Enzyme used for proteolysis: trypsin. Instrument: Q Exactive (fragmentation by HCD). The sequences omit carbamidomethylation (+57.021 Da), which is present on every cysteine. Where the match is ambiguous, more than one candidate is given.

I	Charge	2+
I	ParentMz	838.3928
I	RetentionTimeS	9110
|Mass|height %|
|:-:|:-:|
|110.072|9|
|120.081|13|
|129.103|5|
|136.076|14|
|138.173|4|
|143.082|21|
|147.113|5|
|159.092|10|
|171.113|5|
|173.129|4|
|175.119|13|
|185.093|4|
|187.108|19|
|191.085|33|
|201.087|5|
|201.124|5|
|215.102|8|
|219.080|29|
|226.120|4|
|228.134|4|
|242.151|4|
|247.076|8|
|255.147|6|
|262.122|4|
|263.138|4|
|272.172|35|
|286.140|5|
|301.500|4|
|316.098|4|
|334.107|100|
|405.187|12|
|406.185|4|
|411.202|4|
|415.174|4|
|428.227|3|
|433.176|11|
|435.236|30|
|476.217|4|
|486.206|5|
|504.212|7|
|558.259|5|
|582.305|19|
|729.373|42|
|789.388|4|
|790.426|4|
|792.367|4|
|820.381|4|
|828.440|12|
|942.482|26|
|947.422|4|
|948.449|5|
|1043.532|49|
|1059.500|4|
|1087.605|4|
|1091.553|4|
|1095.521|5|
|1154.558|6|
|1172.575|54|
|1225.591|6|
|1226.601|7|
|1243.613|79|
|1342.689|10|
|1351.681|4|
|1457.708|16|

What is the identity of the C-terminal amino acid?
Arginine [R].

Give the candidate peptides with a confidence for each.
SMDVAETNVFFYPR, probability 99%

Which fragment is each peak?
{"334.11": "b(3)", "1243.61": "y(10)", "1172.58": "y(9)", "1043.53": "y(8)", "729.37": "y(5)", "272.17": "y(2)", "191.09": "a(2)", "435.24": "y(3)", "219.08": "b(2)", "942.48": "y(7)", "187.11": "internal DV-CO", "582.31": "y(4)", "1457.71": "y(12)", "136.08": "imm(Y)", "175.12": "y(1)", "120.08": "imm(F)", "828.44": "y(6)", "433.18": "b(4)", "1342.69": "y(11)", "215.10": "internal DV", "247.08": "internal MD", "504.21": "b(5)", "1226.60": "y(10)-H2O isotope", "1154.56": "y(9)-H2O", "255.15": "y(2)-NH3", "1225.59": "y(10)-H2O", "201.09": "internal AE", "171.11": "internal VA", "486.21": "b(5)-H2O", "286.14": "internal DVA", "476.22": "a(5)", "316.10": "b(3)-H2O", "947.42": "b(9)"}

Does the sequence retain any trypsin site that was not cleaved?
There are none.

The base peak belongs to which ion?
The signal at m/z 334.107 corresponds to b(3), namely the first 3 residues (SMD), charge 1+.

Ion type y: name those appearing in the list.
y1, y2, y3, y4, y5, y6, y7, y8, y9, y10, y11 and y12.

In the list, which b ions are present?
b2, b3, b4, b5 and b9.